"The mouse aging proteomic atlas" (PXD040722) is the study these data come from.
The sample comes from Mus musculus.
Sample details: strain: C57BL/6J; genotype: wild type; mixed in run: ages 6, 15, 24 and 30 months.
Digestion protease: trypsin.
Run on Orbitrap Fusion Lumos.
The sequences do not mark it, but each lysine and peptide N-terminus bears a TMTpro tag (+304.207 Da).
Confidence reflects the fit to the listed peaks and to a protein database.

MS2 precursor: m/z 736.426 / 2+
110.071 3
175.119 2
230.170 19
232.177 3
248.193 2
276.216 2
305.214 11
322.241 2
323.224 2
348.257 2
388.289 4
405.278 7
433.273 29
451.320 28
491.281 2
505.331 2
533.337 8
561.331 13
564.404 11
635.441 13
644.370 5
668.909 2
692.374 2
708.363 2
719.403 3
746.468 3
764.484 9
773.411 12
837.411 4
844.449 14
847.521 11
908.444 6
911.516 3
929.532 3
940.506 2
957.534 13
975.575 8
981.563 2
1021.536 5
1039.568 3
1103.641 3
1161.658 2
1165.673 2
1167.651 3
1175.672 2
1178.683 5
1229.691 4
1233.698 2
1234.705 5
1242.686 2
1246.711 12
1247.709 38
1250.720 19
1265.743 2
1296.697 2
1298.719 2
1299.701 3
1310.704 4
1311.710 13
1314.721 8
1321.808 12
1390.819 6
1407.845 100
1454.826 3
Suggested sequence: QQM[Oxidation]EALK, 99%
Mods: oxidation on M3
Molecular formula: C51[13C]14H112N12[15N]4O19S
Calculated mass: 1470.8361 Da
Cleavages seen: 6 of 6
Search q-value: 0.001
Protein match: Pulmonary surfactant-associated protein D (Sftpd, P50404)
Location: 228-234
Observed mass: 1470.837 Da
Peak identities: intact tag = 305.21, a1 = 405.28, b1 = 433.27, y1 = 451.32, a2 = 533.34, b2 = 561.33, y2 = 564.40, y3 = 635.44, b3-64 = 644.37, b3 = 708.36, y4-18 = 746.47, y4 = 764.48, b4-64 = 773.41, b4 = 837.41, b5-64 = 844.45, y5-64 = 847.52, b5 = 908.44, y5 = 911.52, b6-64 = 957.53, y6-64 = 975.58, b6 = 1021.54, y6 = 1039.57